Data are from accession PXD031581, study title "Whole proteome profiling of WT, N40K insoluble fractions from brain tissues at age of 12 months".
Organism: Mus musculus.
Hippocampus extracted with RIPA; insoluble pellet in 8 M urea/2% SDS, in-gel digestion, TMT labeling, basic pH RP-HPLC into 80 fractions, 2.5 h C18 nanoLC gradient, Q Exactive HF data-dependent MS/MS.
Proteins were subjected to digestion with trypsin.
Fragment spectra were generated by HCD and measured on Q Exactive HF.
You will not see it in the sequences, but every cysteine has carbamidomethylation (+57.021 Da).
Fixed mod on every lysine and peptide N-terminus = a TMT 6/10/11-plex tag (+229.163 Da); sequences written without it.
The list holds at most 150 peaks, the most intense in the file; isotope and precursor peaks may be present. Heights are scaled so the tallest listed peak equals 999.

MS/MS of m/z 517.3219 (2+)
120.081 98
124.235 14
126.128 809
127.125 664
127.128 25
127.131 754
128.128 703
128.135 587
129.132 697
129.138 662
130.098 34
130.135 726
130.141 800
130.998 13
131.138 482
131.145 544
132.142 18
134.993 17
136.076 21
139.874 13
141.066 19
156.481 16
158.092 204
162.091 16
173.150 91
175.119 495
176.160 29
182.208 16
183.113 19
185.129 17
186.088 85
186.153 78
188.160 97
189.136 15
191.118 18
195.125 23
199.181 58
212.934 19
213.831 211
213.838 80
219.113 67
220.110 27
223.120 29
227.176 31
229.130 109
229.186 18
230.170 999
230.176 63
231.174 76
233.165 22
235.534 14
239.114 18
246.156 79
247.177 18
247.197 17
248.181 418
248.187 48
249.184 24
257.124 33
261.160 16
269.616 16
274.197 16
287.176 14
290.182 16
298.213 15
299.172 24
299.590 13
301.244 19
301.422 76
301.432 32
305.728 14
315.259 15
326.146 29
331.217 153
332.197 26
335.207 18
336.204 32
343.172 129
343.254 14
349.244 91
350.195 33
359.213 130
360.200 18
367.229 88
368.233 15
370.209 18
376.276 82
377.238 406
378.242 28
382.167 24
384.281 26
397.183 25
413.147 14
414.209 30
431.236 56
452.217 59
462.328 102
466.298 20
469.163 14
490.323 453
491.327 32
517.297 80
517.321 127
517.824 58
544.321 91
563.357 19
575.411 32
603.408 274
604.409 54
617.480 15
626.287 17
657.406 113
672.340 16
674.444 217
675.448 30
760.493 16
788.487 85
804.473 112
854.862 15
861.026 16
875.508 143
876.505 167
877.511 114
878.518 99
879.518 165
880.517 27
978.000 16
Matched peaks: 175.119 y1 +R | 246.156 y2 +A | 360.200 y3 +N | 431.236 y4 +A | 544.321 y5 +I | 657.406 y6 +I | 377.238 b1 +F | 490.323 b2 +I | 603.408 b3 +I | 674.444 b4 +A | 788.487 b5 +N | 158.092 y1-NH3 | 229.130 y2-NH3 | 343.172 y3-NH3 | 414.209 y4-NH3 | 349.244 a1 | 462.328 a2 | 575.411 a3 | 760.493 a5 | 517.321 precursor²⁺ | 185.129 int IA | 186.088 int AN | 199.181 int II-CO | 227.176 int II | 257.124 int ANA | 298.213 int IIA | 299.172 int IAN | 370.209 int IANA | 120.081 Imm-F | 230.170 cleaved tag | 126.128 tag reporter | 127.125 tag reporter | 127.128 tag reporter | 127.131 tag reporter | 128.128 tag reporter | 128.135 tag reporter | 129.132 tag reporter | 129.138 tag reporter | 130.135 tag reporter | 130.141 tag reporter | 131.138 tag reporter | 131.145 tag reporter | 132.142 tag reporter M+1 | 231.174 cleaved tag M+1 | 378.242 b1 M+1 | 491.327 b2 M+1 | 517.824 precursor²⁺ M+1 | 604.409 b3 M+1 | 675.448 b4 M+1
Match: FIIANAR
Reliability: moderate
Not ruled out: FLLANAR (very low)
The I/L forms fit the peaks equally well.